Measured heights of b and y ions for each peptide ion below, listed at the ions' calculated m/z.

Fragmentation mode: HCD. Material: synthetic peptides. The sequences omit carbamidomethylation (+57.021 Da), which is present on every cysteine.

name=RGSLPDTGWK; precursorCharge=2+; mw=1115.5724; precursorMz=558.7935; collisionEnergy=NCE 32
Peak m/z|relative abundance (%)|Annotation
147.113|44.0|y1
301.162|2.0|b3
333.192|21.0|y2
390.214|12.0|y3
392.701|1.0|b8²⁺
414.246|17.0|b4
485.741|4.0|b9²⁺
491.261|71.0|y4
511.299|2.0|b5
626.326|100.0|b6
703.341|9.0|y6
727.373|12.0|b7
784.395|73.0|b8
960.479|3.0|y9
970.474|30.0|b9

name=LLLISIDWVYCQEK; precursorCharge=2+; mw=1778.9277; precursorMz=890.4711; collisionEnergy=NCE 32
Peak m/z|relative abundance (%)|Annotation
147.113|5.0|y1
227.175|100.0|b2
276.155|3.0|y2
340.259|47.0|b3
404.214|7.0|y3
453.344|3.0|b4
540.376|3.0|b5
564.245|29.0|y4
727.308|42.0|y5
826.376|15.0|y6
1012.456|18.0|y7
1127.483|26.0|y8
1240.567|13.0|y9
1327.599|35.0|y10
1440.683|13.0|y11
1553.767|5.0|y12

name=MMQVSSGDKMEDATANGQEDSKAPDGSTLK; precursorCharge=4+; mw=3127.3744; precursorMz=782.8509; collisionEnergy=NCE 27
Peak m/z|relative abundance (%)|Annotation
147.113|5.1|y1
263.088|20.5|b2
391.147|53.9|b3
490.215|15.4|b4
502.275|5.1|y10²⁺
505.298|10.3|y5
573.611|2.6|y17³⁺
577.247|5.1|b5
612.757|5.1|b11²⁺
624.309|5.1|y12²⁺
670.270|5.1|b12²⁺
705.789|2.6|b13²⁺
716.849|17.9|y14²⁺
717.378|28.2|y7
765.025|5.1|y22³⁺
773.871|38.5|y15²⁺
788.415|12.8|y8
809.389|28.2|y16²⁺
822.375|17.9|y24³⁺
851.385|30.8|y25³⁺
859.913|30.8|y17²⁺
880.396|100.0|y26³⁺
895.432|17.9|y18²⁺
913.419|71.8|y27³⁺
952.945|17.9|y19²⁺
956.105|61.5|y28³⁺
994.764|2.6|b29³⁺
999.785|20.5|y29³⁺
1017.467|12.8|y20²⁺
1082.987|5.1|y21²⁺
1118.569|5.1|y11
1247.611|2.6|y12

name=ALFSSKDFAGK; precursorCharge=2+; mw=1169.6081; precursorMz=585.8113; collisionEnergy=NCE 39
Peak m/z|relative abundance (%)|Annotation
147.113|36.0|y1
185.128|94.0|b2
204.134|76.0|y2
275.171|47.0|y3
332.197|10.0|b3
333.184|5.0|y6²⁺
376.701|13.0|y7²⁺
420.217|39.0|y8²⁺
422.240|82.0|y4
493.751|32.0|y9²⁺
537.267|85.0|y5
550.293|5.0|y10²⁺
665.362|33.0|y6
749.383|8.0|b7
752.394|53.0|y7
839.426|100.0|y8
896.451|3.0|b8
986.494|55.0|y9
1099.578|2.0|y10

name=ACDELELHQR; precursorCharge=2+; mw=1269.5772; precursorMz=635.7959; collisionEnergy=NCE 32
Peak m/z|relative abundance (%)|Annotation
175.119|22.0|y1
232.075|52.0|b2
303.178|39.0|y2
341.685|1.0|y5²⁺
347.102|37.0|b3
398.227|5.0|y6²⁺
440.236|61.0|y3
462.749|9.0|y7²⁺
476.145|26.0|b4
520.262|15.0|y8²⁺
553.320|64.0|y4
589.229|7.0|b5
600.277|43.0|y9²⁺
682.363|87.0|y5
718.271|9.0|b6
795.447|63.0|y6
831.355|3.0|b7
924.490|39.0|y7
968.414|5.0|b8
1039.517|100.0|y8
1096.473|3.0|b9
1199.547|2.0|y9

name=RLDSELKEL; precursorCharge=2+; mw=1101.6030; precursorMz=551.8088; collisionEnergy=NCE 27
Peak m/z|relative abundance (%)|Annotation
132.102|10.0|y1
261.145|9.0|y2
385.219|8.0|b3
389.239|16.0|y3
421.740|6.0|b7²⁺
472.251|13.0|b4
486.261|96.0|b8²⁺
502.324|6.0|y4
601.294|39.0|b5
714.378|100.0|b6
718.398|4.0|y6
842.473|67.0|b7
971.516|3.0|b8